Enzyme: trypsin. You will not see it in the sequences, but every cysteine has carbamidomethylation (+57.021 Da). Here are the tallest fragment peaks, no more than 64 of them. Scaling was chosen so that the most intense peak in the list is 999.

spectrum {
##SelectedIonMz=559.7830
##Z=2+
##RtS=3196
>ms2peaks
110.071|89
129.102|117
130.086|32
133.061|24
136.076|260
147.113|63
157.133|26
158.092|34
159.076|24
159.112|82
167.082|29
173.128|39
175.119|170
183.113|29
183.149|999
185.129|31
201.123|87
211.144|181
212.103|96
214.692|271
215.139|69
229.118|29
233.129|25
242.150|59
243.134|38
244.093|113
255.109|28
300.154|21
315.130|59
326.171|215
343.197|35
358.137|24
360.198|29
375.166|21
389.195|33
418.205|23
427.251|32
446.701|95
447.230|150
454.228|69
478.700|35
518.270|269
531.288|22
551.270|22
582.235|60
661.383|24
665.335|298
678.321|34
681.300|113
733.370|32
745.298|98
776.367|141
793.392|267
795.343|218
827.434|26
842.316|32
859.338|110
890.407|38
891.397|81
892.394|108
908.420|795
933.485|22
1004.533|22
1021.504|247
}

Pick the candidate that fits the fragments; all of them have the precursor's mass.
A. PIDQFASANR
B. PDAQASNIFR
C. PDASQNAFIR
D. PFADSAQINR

Pick A, PIDQFASANR.

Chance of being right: 99%
Peak labels:
mz,ion
158.09,y1-NH3
159.08,int. AS
175.12,y1
183.15,a2
201.12,int. ID-CO
211.14,b2
229.12,int. ID
244.09,int. DQ
326.17,b3
360.20,y3
447.23,y4
454.23,b4
518.27,y5
551.27,parent-NH3++
665.34,y6
776.37,y7-NH3
793.39,y7
890.41,y8-H2O
891.40,y8-NH3
908.42,y8
1021.50,y9